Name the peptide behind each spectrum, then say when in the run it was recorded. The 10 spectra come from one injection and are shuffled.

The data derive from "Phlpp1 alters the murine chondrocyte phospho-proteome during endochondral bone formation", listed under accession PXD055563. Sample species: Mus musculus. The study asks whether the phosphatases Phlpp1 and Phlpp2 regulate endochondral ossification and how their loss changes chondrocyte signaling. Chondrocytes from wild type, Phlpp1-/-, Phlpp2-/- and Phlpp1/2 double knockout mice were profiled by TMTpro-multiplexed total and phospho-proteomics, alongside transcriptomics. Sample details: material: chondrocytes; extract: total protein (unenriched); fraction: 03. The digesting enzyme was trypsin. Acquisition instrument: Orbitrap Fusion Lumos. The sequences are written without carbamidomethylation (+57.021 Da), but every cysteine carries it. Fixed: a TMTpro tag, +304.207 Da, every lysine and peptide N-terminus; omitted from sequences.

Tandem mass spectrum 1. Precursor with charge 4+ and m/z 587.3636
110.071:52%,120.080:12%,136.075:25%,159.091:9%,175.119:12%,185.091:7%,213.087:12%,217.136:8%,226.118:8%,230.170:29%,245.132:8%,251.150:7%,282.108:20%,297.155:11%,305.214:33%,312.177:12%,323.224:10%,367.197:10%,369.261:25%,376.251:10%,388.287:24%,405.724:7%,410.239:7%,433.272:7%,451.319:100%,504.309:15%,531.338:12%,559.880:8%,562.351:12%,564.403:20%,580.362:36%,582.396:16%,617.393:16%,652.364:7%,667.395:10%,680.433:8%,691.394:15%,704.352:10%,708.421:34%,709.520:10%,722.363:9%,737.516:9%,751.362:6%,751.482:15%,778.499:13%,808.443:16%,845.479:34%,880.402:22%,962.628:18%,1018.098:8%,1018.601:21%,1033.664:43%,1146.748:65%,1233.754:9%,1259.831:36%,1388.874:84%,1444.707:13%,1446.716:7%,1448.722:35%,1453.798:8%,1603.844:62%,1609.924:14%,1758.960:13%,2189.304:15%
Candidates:
#1 KPQALLELHQEK 99%
Peaks accounted for:
mz,ion
451.319,y1
580.362,y2
708.421,y3
845.479,y4
1609.924,y11
737.516,b1
369.261,b1(2+)
962.628,b3
1033.664,b4
1146.748,b5
1259.831,b6
1388.874,b7
751.482,b8(2+)
562.351,y2-H2O
691.394,y3-NH3
709.520,a1
226.118,int(PQ)
251.150,int(LH)
297.155,int(PQA)
410.239,int(PQAL)
652.364,int(PQALLE)
110.071,immonium H
305.214,whole tag
Elution time: 72.2 minutes

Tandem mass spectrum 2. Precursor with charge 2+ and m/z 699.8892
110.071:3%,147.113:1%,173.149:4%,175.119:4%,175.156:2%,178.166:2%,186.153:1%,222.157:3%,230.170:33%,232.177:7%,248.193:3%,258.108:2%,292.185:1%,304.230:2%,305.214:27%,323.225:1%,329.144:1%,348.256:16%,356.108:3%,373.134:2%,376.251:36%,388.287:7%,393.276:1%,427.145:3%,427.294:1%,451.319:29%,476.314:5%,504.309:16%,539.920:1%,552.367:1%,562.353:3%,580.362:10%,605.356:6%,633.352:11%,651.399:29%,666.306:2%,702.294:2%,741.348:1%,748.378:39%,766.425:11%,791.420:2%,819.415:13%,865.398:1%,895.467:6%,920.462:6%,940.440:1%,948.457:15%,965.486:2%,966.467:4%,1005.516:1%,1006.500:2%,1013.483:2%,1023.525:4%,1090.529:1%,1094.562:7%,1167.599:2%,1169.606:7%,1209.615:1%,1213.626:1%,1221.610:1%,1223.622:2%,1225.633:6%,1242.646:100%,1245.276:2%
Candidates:
#1 AQEDAEK 99%
Peaks accounted for:
mz,ion
451.319,y1
580.362,y2
651.399,y3
766.425,y4
895.467,y5
1023.525,y6
376.251,b1
504.309,b2
633.352,b3
748.378,b4
819.415,b5
948.457,b6
562.353,y2-H2O
1005.516,y6-H2O
1006.500,y6-NH3
348.256,a1
476.314,a2
605.356,a3
791.420,a5
920.462,a6
258.108,int(QE)
373.134,int(QED)
305.214,whole tag
Elution time: 35.3 minutes

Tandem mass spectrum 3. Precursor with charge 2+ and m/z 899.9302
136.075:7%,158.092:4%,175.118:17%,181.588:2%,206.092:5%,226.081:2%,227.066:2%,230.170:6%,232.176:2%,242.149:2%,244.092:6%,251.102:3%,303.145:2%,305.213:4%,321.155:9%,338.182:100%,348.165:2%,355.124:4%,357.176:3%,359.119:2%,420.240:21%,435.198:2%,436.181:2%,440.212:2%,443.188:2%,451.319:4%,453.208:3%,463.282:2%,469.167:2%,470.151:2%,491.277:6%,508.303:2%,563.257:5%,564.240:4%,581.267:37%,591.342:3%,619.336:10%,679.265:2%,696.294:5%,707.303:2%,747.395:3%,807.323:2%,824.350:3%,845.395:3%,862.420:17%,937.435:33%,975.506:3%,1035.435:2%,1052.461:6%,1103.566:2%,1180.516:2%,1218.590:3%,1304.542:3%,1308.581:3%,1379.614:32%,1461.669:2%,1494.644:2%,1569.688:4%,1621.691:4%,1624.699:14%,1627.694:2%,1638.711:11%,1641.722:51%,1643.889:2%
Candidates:
#1 DAQQDLQDQDYR 99%
Peaks accounted for:
mz,ion
175.118,y1
338.182,y2
453.208,y3
581.267,y4
696.294,y5
824.350,y6
937.435,y7
1052.461,y8
1180.516,y9
1308.581,y10
1379.614,y11
420.240,b1
491.277,b2
619.336,b3
747.395,b4
862.420,b5
975.506,b6
1103.566,b7
1218.590,b8
1461.669,b10
158.092,y1-NH3
321.155,y2-NH3
435.198,y3-H2O
436.181,y3-NH3
563.257,y4-H2O
564.240,y4-NH3
679.265,y5-NH3
807.323,y6-NH3
1035.435,y8-NH3
845.395,b5-NH3
463.282,a2
591.342,a3
242.149,int(LQ)
244.092,int(QD)
357.176,int(QDL)
359.119,int(DQD)
443.188,int(AQQD)
136.075,immonium Y
305.213,whole tag
Elution time: 46.0 minutes

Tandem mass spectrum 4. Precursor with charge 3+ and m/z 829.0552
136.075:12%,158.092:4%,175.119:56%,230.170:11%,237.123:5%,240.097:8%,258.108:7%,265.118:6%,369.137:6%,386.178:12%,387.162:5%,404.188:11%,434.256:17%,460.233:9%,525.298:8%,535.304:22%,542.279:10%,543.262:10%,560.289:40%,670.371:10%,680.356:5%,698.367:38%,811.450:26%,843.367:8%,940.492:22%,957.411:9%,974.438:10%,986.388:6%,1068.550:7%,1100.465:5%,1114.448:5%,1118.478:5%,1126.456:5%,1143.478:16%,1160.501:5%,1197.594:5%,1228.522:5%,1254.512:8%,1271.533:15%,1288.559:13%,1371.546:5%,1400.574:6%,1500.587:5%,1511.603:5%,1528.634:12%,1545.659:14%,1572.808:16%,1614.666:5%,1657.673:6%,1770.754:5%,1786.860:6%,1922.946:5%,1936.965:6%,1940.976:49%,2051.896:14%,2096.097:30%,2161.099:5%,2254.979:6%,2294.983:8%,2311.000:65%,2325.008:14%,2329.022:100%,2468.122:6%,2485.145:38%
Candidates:
#1 ETYIEQEQGENANDRNDR 99%
Peaks accounted for:
mz,ion
175.119,y1
404.188,y3
560.289,y4
974.438,y8
1160.501,y10
1288.559,y11
1545.659,y13
2051.896,y17
434.256,b1
535.304,b2
698.367,b3
811.450,b4
940.492,b5
1068.550,b6
1197.594,b7
158.092,y1-NH3
386.178,y3-H2O
387.162,y3-NH3
542.279,y4-H2O
543.262,y4-NH3
843.367,y7-NH3
957.411,y8-NH3
1143.478,y10-NH3
1271.533,y11-NH3
1400.574,y12-NH3
1528.634,y13-NH3
1657.673,y14-NH3
1770.754,y15-NH3
680.356,b3-H2O
670.371,a3
2485.145,p
237.123,int(TY-CO)
240.097,int(EQ-H2O)
258.108,int(EQ)
265.118,int(TY)
136.075,immonium Y
Elution time: 42.2 minutes

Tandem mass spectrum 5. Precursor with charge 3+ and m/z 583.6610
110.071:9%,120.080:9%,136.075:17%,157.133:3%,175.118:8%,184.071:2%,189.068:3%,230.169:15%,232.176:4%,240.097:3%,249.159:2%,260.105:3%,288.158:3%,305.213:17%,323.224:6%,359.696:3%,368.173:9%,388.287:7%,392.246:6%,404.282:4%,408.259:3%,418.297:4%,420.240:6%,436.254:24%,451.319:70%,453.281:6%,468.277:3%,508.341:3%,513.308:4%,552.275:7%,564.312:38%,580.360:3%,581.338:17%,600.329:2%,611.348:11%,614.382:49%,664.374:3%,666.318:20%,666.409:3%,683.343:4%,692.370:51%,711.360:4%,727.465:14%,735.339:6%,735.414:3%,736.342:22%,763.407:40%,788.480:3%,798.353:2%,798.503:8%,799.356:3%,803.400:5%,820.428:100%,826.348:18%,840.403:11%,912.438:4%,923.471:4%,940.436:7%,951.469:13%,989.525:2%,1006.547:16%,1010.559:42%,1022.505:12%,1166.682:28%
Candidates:
#1 MQQAGMALYK 99%
Peaks accounted for:
mz,ion
451.319,y1
614.382,y2
727.465,y3
798.503,y4
436.254,b1
564.312,b2
692.370,b3
763.407,b4
820.428,b5
951.469,b6
1022.505,b7
803.400,b5-NH3
408.259,a1
664.374,a3
735.414,a4
923.471,a6
189.068,int(GM)
260.105,int(AGM)
136.075,immonium Y
305.213,whole tag
Elution time: 78.8 minutes

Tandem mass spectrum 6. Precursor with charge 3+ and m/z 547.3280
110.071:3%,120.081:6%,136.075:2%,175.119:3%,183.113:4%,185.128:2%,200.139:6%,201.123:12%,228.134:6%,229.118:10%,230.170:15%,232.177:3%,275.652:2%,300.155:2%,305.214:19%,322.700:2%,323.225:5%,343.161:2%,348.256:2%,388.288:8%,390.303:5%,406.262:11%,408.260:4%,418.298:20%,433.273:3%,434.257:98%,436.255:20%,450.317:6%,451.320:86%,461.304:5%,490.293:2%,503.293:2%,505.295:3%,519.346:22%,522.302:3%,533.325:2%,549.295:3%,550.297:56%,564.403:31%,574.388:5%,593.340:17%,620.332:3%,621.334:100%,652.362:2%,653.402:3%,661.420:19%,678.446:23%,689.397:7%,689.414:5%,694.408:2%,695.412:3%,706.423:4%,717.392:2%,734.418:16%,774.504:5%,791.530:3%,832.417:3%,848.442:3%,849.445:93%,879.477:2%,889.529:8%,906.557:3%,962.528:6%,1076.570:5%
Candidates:
#1 MNALDLNLK 99%
Peaks accounted for:
mz,ion
451.320,y1
564.403,y2
678.446,y3
791.530,y4
906.557,y5
436.255,b1
550.297,b2
621.334,b3
734.418,b4
849.445,b5
962.528,b6
1076.570,b7
661.420,y3-NH3
774.504,y4-NH3
889.529,y5-NH3
717.392,b4-NH3
832.417,b5-NH3
408.260,a1
522.302,a2
593.340,a3
706.423,a4
185.128,int(AL)
200.139,int(LN-CO)
201.123,int(LD-CO)
228.134,int(LN)
229.118,int(LD)
300.155,int(ALD)
343.161,int(DLN)
305.214,whole tag
Elution time: 98.0 minutes

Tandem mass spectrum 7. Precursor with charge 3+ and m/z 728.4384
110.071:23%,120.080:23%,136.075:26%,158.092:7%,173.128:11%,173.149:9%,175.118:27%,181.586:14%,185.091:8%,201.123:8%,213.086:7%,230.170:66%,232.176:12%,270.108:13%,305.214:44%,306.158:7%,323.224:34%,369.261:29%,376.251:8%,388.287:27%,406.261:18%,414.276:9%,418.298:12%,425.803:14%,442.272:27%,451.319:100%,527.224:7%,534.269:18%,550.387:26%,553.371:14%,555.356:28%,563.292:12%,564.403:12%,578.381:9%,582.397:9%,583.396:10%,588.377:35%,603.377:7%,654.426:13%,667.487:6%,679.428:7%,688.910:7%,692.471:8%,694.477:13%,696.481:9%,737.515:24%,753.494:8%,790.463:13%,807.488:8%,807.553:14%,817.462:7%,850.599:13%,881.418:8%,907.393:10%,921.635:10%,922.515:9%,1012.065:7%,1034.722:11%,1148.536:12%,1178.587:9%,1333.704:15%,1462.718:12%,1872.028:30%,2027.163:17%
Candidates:
#1 KLPWQDQEVK 99%
Peaks accounted for:
mz,ion
451.319,y1
550.387,y2
679.428,y3
807.488,y4
922.515,y5
1333.704,y8
737.515,b1
369.261,b1(2+)
850.599,b2
425.803,b2(2+)
688.910,b6(2+)
817.462,b8(2+)
790.463,y4-NH3
527.224,int(PWQD)
305.214,whole tag
Apparently also in the isolation window: KALLIQGSNDVEMR, charge 3, m/z 728.09; its peaks: y1 175.118, y2 306.158, y4 534.269, y8 907.393, b3 921.635, b4 1034.722, y10 1148.536
Elution time: 77.4 minutes

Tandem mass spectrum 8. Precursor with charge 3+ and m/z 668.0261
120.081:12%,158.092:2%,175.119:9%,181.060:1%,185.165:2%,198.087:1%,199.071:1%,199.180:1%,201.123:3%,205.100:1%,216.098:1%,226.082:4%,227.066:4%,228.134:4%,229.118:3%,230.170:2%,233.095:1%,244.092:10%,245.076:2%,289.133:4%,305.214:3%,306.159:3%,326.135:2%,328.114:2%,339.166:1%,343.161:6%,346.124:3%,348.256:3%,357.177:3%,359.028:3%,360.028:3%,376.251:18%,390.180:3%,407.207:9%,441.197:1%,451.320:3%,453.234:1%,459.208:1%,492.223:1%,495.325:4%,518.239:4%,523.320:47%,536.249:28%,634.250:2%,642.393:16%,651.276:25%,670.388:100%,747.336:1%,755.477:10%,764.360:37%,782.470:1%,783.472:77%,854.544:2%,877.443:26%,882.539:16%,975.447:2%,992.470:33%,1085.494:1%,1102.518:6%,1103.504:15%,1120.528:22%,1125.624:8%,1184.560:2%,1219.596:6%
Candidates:
#1 AFFLVQDIIDETMR 99%
Peaks accounted for:
mz,ion
175.119,y1
306.159,y2
407.207,y3
536.249,y4
651.276,y5
764.360,y6
877.443,y7
992.470,y8
1120.528,y9
1219.596,y10
376.251,b1
523.320,b2
670.388,b3
783.472,b4
882.539,b5
1125.624,b7
158.092,y1-NH3
289.133,y2-NH3
390.180,y3-NH3
518.239,y4-H2O
634.250,y5-NH3
747.336,y6-NH3
975.447,y8-NH3
1102.518,y9-H2O
1103.504,y9-NH3
348.256,a1
495.325,a2
642.393,a3
755.477,a4
854.544,a5
201.123,int(DI-CO)
205.100,int(TM-CO)
216.098,int(QD-CO)
227.066,int(DE-H2O)
228.134,int(VQ)
229.118,int(DI)
233.095,int(TM)
244.092,int(QD)
245.076,int(DE)
328.114,int(DET-H2O)
343.161,int(VQD)
346.124,int(DET)
357.177,int(QDI)
459.208,int(IDET)
120.081,immonium F
305.214,whole tag
Elution time: 133.4 minutes

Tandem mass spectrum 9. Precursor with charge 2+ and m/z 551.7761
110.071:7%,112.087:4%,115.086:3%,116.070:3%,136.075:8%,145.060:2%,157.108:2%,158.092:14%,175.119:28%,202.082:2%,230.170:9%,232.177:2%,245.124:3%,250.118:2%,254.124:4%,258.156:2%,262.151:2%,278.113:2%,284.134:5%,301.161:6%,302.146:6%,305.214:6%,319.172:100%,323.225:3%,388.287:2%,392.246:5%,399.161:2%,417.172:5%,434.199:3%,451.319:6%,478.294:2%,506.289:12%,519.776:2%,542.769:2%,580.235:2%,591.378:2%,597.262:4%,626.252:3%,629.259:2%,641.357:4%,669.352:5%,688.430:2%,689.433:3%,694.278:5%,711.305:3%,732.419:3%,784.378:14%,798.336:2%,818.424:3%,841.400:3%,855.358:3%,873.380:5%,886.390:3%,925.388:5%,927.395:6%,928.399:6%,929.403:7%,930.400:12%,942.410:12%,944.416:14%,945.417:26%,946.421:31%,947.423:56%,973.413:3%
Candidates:
#1 SNYDGSR 99%
Peaks accounted for:
mz,ion
175.119,y1
262.151,y2
319.172,y3
434.199,y4
597.262,y5
711.305,y6
392.246,b1
506.289,b2
669.352,b3
784.378,b4
841.400,b5
157.108,y1-H2O
158.092,y1-NH3
245.124,y2-NH3
301.161,y3-H2O
302.146,y3-NH3
417.172,y4-NH3
580.235,y5-NH3
694.278,y6-NH3
478.294,a2
641.357,a3
542.769,p-H2O(2+)
145.060,int(GS)
250.118,int(NY-CO)
278.113,int(NY)
112.087,immonium R-NH3
136.075,immonium Y
305.214,whole tag
Elution time: 22.1 minutes

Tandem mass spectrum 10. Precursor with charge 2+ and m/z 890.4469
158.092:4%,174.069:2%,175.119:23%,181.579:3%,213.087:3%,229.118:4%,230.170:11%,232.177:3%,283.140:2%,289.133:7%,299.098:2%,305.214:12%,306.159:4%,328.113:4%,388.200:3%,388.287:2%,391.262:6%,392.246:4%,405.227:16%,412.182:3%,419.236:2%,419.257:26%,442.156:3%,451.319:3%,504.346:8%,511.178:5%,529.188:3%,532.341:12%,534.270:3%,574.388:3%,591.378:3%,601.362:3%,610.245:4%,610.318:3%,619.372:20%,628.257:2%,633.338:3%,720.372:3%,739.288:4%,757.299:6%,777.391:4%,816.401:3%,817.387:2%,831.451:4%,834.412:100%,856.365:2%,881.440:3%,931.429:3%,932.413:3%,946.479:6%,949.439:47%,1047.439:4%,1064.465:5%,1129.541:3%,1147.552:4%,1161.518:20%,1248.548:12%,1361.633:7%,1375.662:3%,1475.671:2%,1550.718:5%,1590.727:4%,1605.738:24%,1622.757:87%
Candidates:
#1 NLSPDDGGSVEVMR 99%
Peaks accounted for:
mz,ion
175.119,y1
306.159,y2
405.227,y3
534.270,y4
633.338,y5
720.372,y6
777.391,y7
834.412,y8
949.439,y9
1064.465,y10
1161.518,y11
1248.548,y12
1361.633,y13
419.257,b1
532.341,b2
619.372,b3
831.451,b5
946.479,b6
1147.552,b9
1375.662,b11
158.092,y1-NH3
289.133,y2-NH3
388.200,y3-NH3
816.401,y8-H2O
817.387,y8-NH3
931.429,y9-H2O
932.413,y9-NH3
1047.439,y10-NH3
601.362,b3-H2O
1129.541,b9-H2O
391.262,a1
504.346,a2
591.378,a3
881.440,p-H2O(2+)
213.087,int(PD)
229.118,int(VE)
328.113,int(PDD)
442.156,int(PDDGG)
529.188,int(PDDGGS)
305.214,whole tag
Elution time: 65.4 minutes